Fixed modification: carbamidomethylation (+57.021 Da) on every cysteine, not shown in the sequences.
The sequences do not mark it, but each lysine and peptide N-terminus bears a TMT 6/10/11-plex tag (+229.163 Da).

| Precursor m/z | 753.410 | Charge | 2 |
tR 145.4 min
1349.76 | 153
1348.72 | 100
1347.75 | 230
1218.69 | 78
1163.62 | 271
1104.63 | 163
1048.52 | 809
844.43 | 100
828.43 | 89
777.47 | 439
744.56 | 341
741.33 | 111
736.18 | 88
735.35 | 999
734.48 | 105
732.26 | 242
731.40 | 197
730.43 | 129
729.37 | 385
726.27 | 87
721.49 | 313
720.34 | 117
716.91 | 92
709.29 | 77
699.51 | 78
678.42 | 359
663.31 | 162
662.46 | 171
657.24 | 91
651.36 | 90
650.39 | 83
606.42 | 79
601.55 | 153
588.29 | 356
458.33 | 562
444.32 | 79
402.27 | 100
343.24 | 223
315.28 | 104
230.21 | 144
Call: LDGYVPTENLR (confidence 99%)
Modifications: only the fixed ones | Molecular formula: C64[13C]4H109N16[15N]O21 | Monoisotopic mass: 1504.8088 Da | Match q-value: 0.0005
Labelled peaks:
1048.52 → y9+
458.33 → b2+
777.47 → b5+
729.37 → y6+
678.42 → b4+
744.56 → precursor-H2O++
1163.62 → y10+
343.24 → b1+
1104.63 → b8+
730.43 → y6+ isotope
315.28 → a1+
402.27 → y3+
828.43 → y7+
650.39 → a4+
1218.69 → b9+

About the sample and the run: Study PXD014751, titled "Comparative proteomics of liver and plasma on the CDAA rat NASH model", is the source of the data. This sample is of Rattus norvegicus origin. Conditions of this sample: strain: Han Wistar (RjHan:WI); time: 12 weeks on diet; diet: CDAA and CSAA animals mixed in one TMT plex. Digestion of the proteins employed trypsin. Acquisition: CID on Orbitrap Fusion Lumos. Fragment tolerance: 0.5 m/z.